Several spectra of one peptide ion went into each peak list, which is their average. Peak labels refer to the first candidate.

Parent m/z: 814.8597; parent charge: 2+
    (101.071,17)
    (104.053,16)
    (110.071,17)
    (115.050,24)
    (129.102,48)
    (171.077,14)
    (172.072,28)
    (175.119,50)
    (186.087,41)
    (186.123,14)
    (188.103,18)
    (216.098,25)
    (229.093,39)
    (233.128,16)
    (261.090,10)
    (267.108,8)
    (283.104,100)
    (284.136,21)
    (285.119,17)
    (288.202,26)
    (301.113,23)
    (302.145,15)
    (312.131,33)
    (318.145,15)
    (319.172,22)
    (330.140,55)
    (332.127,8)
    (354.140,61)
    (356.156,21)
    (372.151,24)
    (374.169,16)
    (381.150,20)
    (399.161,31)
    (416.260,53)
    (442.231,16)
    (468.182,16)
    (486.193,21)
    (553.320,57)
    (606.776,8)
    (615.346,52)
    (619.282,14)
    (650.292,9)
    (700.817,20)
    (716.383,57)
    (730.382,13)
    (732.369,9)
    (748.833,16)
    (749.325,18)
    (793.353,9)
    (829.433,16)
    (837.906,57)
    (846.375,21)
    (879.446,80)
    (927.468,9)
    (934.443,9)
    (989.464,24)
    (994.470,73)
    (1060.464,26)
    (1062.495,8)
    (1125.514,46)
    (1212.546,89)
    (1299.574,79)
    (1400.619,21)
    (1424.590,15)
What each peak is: y9 = 1212.546; y6 = 879.446; y10 = 1299.574; y7 = 994.470; y4 = 553.320; y5 = 716.383; b3 = 330.140; y3 = 416.260; y1 = 175.119; y8 = 1125.514; b2 = 229.093; b3-H2O = 312.131; b4-H2O = 399.161; y2 = 288.202; int. NT = 216.098; b1 = 115.050; y11 = 1400.619; b5-H2O = 486.193; y11 2+ = 700.817; int. NT-CO = 188.103; y12-NH3 2+ = 749.325; imm(H) = 110.071; imm(Q) = 101.071; y12-H2O 2+ = 748.833; imm(M) = 104.053; a3 = 302.145; y10 2+ = 650.292; y9 2+ = 606.776
Top candidate: (carb)-ANTSSMDYYHQLR, very high
PTMs: carbamylation on the N-terminus | Elemental formula: C68H101N21O24S | Monoisotopic mass: 1627.7049 Da | Protein: Bifunctional aspartokinase/homoserine dehydrogenase 1 (thrA, P00561) | Position in protein: 581-593 | Organism: Escherichia coli | Order not fixed by the main ion series: none

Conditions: Organism of origin: Escherichia coli. Which fragmentation method? HCD.